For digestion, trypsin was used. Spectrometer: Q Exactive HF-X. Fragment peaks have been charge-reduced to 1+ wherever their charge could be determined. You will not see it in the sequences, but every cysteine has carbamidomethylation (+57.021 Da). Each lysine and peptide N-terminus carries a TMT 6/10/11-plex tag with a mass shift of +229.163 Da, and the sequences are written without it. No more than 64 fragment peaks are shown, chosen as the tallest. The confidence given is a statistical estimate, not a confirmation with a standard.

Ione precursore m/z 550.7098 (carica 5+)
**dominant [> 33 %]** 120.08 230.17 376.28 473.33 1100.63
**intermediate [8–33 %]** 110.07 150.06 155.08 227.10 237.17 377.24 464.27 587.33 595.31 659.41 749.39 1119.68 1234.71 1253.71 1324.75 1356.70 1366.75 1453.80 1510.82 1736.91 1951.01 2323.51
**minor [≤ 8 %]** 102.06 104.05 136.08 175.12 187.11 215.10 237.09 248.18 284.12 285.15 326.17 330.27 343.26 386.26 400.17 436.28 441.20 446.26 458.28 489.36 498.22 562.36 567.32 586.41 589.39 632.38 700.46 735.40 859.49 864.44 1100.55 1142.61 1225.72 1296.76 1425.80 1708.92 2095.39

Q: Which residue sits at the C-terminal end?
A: K (lysine).

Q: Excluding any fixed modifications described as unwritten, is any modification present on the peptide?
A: None.

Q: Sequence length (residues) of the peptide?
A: Residues: 19.

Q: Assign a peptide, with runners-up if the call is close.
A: FSMPGFKAEGPEVDVNLPK
Confidence: secure
Also possible: none in contention

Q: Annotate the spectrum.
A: 376.28 (y1); 473.33 (y2); 237.17 (y2 2+); 586.41 (y3); 700.46 (y4); 377.24 (b1); 464.27 (b2); 595.31 (b3); 749.39 (b5); 1253.71 (b7); 1324.75 (b8); 1453.80 (b9); 1510.82 (b10); 1736.91 (b12); 1951.01 (b14); 446.26 (b2-H2O); 436.28 (a2); 567.32 (a3); 1225.72 (a7); 1296.76 (a8); 1425.80 (a9); 1708.92 (a12); 155.08 (internal PG); 187.11 (internal VD-CO); 215.10 (internal VD); 227.10 (internal PE); 284.12 (internal EGP); 326.17 (internal PEV); 441.20 (internal PEVD); 562.36 (internal GFK); 659.41 (internal PGFK); 859.49 (internal PGFKAE); 102.06 (E immonium); 104.05 (M immonium); 120.08 (F immonium); 230.17 (intact tag)